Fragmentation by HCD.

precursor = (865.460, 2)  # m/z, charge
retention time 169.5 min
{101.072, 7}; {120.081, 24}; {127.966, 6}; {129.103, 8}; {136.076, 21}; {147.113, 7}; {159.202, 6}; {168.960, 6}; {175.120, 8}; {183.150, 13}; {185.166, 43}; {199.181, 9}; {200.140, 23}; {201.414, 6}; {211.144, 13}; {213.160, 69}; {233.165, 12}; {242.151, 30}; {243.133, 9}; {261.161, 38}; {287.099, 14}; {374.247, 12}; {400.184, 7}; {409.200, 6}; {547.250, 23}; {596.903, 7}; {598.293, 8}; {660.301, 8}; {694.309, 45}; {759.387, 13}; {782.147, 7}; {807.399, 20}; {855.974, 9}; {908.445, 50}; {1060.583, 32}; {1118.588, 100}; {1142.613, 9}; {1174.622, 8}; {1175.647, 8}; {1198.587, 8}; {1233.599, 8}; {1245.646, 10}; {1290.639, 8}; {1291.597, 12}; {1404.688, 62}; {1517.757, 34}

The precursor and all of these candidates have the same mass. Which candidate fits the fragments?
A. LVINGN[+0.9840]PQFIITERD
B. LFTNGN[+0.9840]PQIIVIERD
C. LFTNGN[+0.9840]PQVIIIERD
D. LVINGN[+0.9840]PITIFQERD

D.

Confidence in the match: 90%
Competing matches: LVIN[+0.9840]GNPITIFQERD 10%
Peak assignments (best match): 101.072 -> immonium Q | 120.081 -> immonium F | 183.150 -> internal-PI-CO | 185.166 -> a2 | 211.144 -> internal-PI | 213.160 -> b2 | 233.165 -> internal-IF-CO | 261.161 -> internal-IF | 287.099 -> internal-NGN[+0.9840] | 400.184 -> internal-INGN[+0.9840] | 547.250 -> y4 | 694.309 -> y5 | 759.387 -> y13(2+) | 807.399 -> y6 | 908.445 -> y7 | 1118.588 -> y9 | 1233.599 -> y10 | 1290.639 -> y11 | 1404.688 -> y12 | 1517.757 -> y13